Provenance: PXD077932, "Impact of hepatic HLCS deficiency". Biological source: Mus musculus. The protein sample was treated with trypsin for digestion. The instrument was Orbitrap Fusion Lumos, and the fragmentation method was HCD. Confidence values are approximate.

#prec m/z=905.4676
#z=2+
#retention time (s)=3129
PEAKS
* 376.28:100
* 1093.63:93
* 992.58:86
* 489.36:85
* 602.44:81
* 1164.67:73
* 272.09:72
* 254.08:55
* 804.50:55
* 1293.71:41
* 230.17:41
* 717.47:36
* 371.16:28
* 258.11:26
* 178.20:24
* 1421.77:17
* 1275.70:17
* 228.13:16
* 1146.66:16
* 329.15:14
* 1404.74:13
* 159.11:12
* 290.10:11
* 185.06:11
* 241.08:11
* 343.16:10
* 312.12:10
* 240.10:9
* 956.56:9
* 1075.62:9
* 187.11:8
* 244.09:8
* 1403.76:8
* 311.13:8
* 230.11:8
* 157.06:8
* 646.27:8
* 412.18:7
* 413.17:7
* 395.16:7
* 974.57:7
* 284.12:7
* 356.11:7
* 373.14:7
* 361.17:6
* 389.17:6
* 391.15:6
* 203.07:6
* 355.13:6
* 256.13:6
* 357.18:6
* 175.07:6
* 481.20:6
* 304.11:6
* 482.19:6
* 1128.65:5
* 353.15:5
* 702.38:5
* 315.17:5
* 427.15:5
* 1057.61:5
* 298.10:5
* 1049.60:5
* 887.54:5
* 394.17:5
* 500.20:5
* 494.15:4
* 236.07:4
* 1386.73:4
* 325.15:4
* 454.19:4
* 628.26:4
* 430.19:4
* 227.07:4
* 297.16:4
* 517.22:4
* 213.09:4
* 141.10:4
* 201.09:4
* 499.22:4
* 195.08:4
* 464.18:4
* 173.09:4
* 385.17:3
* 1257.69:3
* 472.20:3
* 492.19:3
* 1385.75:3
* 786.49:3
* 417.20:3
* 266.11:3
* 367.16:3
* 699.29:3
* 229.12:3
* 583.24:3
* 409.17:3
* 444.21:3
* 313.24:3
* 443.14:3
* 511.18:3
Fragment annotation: 376.28 [y1 +K[+229.1629]], 489.36 [y2 +L], 602.44 [y3 +I], 717.47 [y4 +D], 804.50 [y5 +S], 992.58 [y7 +ST], 1093.63 [y8 +T], 1164.67 [y9 +A], 1293.71 [y10 +E], 1421.77 [y11 +Q], 203.07 [b2 +DS], 290.10 [b3 +S], 389.17 [b4 +V], 517.22 [b5 +Q], 646.27 [b6 +E], 786.49 [y5-H2O], 887.54 [y6-H2O], 974.57 [y7-H2O], 1075.62 [y8-H2O], 1146.66 [y9-H2O], 1275.70 [y10-H2O], 1403.76 [y11-H2O], 1404.74 [y11-NH3], 702.38 [y11-H2O^2], 185.06 [b2-H2O], 272.09 [b3-H2O], 371.16 [b4-H2O], 499.22 [b5-H2O], 500.20 [b5-NH3], 628.26 [b6-H2O], 699.29 [b7-H2O], 175.07 [a2], 361.17 [a4], 159.11 [internal SV-CO], 173.09 [internal AT], 187.11 [internal SV], 201.09 [internal EA], 228.13 [internal VQ], 229.12 [internal DI], 230.11 [internal QE-CO], 240.10 [internal QE-H2O], 258.11 [internal QE], 297.16 [internal SVQ-H2O], 304.11 [internal TSD], 311.13 [internal QEA-H2O], 315.17 [internal SVQ], 329.15 [internal QEA], 357.18 [internal VQE], 391.15 [internal STSD], 417.20 [internal TSDI], 430.19 [internal QEAT], 444.21 [internal SVQE], 230.17 [tag ion]
First choice: DSSVQEATSTSDILK[+229.1629], confident, 99%
Modified residues: a TMT 6/10/11-plex tag on K15; Chemical formula: C72[13C]4H129N18[15N]O31; Precursor error: +0.0 ppm; Share of listed intensity explained: 78%; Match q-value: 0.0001; From protein: Serine/arginine repetitive matrix protein 1 (Srrm1, Q52KI8); Protein positions: 232-246; Species: Mus musculus; Stretches of unproven order: D1-S2, S9-T10